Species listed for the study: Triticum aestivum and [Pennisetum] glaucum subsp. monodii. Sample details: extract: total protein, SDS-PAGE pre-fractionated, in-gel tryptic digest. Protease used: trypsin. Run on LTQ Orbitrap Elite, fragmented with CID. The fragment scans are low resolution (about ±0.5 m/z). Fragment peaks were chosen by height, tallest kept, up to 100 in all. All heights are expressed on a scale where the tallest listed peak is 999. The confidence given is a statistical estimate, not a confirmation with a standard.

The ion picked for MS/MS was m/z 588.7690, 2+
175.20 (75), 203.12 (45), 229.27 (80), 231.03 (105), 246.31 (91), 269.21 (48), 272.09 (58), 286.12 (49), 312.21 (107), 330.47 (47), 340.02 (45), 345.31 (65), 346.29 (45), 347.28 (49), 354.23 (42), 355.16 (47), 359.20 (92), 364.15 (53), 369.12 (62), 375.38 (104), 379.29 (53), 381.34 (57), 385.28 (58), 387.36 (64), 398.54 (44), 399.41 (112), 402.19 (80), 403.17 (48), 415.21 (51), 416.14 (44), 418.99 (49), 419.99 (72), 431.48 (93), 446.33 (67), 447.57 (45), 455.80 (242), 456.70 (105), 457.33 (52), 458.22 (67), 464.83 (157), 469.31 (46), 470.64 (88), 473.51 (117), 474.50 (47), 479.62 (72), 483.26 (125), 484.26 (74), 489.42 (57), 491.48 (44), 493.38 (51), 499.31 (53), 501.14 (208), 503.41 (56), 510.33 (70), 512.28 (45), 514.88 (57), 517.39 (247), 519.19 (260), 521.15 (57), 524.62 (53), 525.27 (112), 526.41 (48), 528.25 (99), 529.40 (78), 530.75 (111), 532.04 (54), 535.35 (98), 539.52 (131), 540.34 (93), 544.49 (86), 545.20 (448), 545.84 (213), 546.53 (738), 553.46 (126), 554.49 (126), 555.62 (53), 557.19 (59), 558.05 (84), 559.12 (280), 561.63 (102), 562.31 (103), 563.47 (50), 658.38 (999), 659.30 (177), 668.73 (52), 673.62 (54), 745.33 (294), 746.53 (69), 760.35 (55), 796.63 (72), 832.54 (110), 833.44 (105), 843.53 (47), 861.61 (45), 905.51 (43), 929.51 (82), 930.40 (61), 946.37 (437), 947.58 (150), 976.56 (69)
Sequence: MVNSSPDAEAR
Est. probability: 0.99
Mods: none | Monoisotopic mass: 1175.5241 Da | Precursor error: -0.5 ppm | Intensity explained: 26% | Observed mass: 1175.523 Da
Fragment ions: y(1) at 175.20, a(2) at 203.12, b(2) at 231.03, b(4)-NH3 at 415.21, y(4) at 446.33, b(5)-H2O at 501.14, b(5) at 519.19, y(6) at 658.38, y(6) isotope at 659.30, y(7) at 745.33, y(7) isotope at 746.53, y(9) at 946.37